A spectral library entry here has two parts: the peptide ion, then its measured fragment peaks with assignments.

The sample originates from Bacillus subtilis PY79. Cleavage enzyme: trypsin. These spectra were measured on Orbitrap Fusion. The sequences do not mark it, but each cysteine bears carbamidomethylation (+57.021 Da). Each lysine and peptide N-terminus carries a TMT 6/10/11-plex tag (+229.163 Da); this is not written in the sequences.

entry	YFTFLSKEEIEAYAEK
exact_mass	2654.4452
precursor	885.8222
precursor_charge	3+
No. | Ion m/z | Relative | Ion
---: | ---: | ---: | ---:
1 | 110.071 | 4.81 | 
2 | 120.081 | 3.19 | imm. F
3 | 136.075 | 2.58 | imm. Y
4 | 176.160 | 4.61 | 
5 | 188.160 | 4.59 | 
6 | 230.170 | 33.62 | cleaved tag
7 | 248.181 | 5.86 | 
8 | 259.267 | 100.00 | 
9 | 315.264 | 1.66 | 
10 | 365.239 | 4.97 | a1
11 | 376.276 | 10.95 | y1
12 | 393.234 | 8.59 | b1
13 | 433.298 | 5.23 | 
14 | 487.309 | 1.90 | y2-H2O
15 | 505.320 | 3.75 | y2
16 | 512.308 | 2.28 | a2
17 | 540.303 | 5.36 | b2
18 | 576.357 | 5.55 | y3
19 | 641.351 | 5.11 | b3
20 | 739.421 | 4.67 | y4
21 | 760.425 | 2.42 | a4
22 | 788.426 | 4.97 | b4
23 | 788.948 | 2.63 | 
24 | 802.946 | 1.75 | 
25 | 810.458 | 5.40 | y5
26 | 878.484 | 1.33 | 
27 | 901.505 | 5.44 | b5
28 | 939.502 | 4.32 | y6
29 | 957.520 | 1.35 | 
30 | 988.539 | 2.18 | b6
31 | 1005.561 | 1.41 | 
32 | 1052.585 | 2.81 | y7
33 | 1112.756 | 1.50 | 
34 | 1181.630 | 2.70 | y8
35 | 1226.790 | 2.67 | 
36 | 1310.673 | 2.00 | y9
37 | 1317.719 | 1.61 | 
38 | 1327.835 | 1.35 | 
39 | 1345.795 | 1.69 | b7
40 | 1355.834 | 8.33 | 
41 | 1426.801 | 1.69 | 
42 | 1446.754 | 1.99 | 
43 | 1446.844 | 2.10 | a8
44 | 1454.902 | 3.97 | 
45 | 1474.839 | 2.98 | b8
46 | 1497.841 | 1.34 | 
47 | 1603.882 | 9.64 | b9
48 | 1611.881 | 2.65 | 
49 | 1621.682 | 1.71 | 
50 | 1683.013 | 6.01 | 
51 | 1684.674 | 1.42 | 
52 | 1716.965 | 3.08 | b10
53 | 1846.009 | 10.13 | b11
54 | 1917.047 | 6.99 | b12
55 | 1938.010 | 2.47 | 
56 | 2067.057 | 2.24 | 
57 | 2080.111 | 3.27 | b13
58 | 2116.170 | 2.46 | y14
59 | 2151.152 | 1.78 | b14
60 | 2263.232 | 1.69 | y15
61 | 2426.301 | 1.78 | 
62 | 2480.315 | 2.20 | 
63 | 2498.333 | 14.18 | 
64 | 2655.461 | 13.93 | precursor
$$$$
Estimated probability: 0.99

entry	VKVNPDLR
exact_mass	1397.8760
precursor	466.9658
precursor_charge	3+
No. | Ion m/z | Relative | Ion
---: | ---: | ---: | ---:
1 | 110.072 | 2.69 | 
2 | 156.114 | 3.13 | 
3 | 158.093 | 3.89 | y1-NH3
4 | 175.119 | 16.85 | y1
5 | 176.160 | 3.20 | 
6 | 188.160 | 2.96 | 
7 | 213.088 | 2.04 | 
8 | 230.171 | 25.00 | cleaved tag
9 | 248.181 | 4.16 | 
10 | 253.167 | 1.52 | 
11 | 259.267 | 100.00 | 
12 | 271.177 | 6.74 | y2-NH3
13 | 288.204 | 70.85 | y2
14 | 301.245 | 4.10 | a1
15 | 315.260 | 2.53 | 
16 | 329.240 | 5.33 | b1
17 | 329.756 | 2.82 | 
18 | 343.255 | 1.51 | 
19 | 376.277 | 4.41 | 
20 | 457.301 | 1.98 | 
21 | 457.335 | 1.45 | 
22 | 471.313 | 1.74 | 
23 | 483.258 | 1.43 | y4-NH3
24 | 500.285 | 2.23 | y4
25 | 528.368 | 6.26 | 
26 | 557.367 | 1.98 | 
27 | 571.378 | 1.83 | int(KVN)
28 | 589.389 | 1.74 | 
29 | 590.392 | 3.31 | 
30 | 614.328 | 1.66 | y5
31 | 627.436 | 3.99 | 
32 | 686.500 | 12.19 | b2
33 | 703.476 | 2.41 | 
34 | 713.396 | 2.03 | y6
35 | 713.484 | 1.45 | 
36 | 741.484 | 5.24 | 
37 | 742.483 | 8.94 | 
38 | 757.488 | 2.76 | 
39 | 757.572 | 8.45 | a3
40 | 773.510 | 2.00 | 
41 | 774.513 | 25.63 | 
42 | 783.459 | 4.02 | 
43 | 785.570 | 8.38 | b3
44 | 871.615 | 8.36 | a4
45 | 881.582 | 1.45 | 
46 | 899.610 | 34.69 | b4
47 | 912.524 | 1.69 | 
48 | 932.640 | 48.95 | 
49 | 936.537 | 1.60 | 
50 | 953.559 | 19.32 | 
51 | 996.663 | 3.34 | b5
52 | 1012.596 | 1.64 | 
53 | 1013.690 | 1.65 | 
54 | 1039.705 | 5.32 | 
55 | 1066.613 | 2.52 | 
56 | 1070.656 | 2.36 | y7
57 | 1082.634 | 9.89 | 
58 | 1084.628 | 12.13 | 
59 | 1094.664 | 2.17 | b6-NH3
60 | 1111.691 | 52.10 | b6
61 | 1169.719 | 3.21 | 
62 | 1199.879 | 2.20 | 
63 | 1223.741 | 1.58 | 
64 | 1240.756 | 17.59 | 
$$$$
Estimated probability: 0.99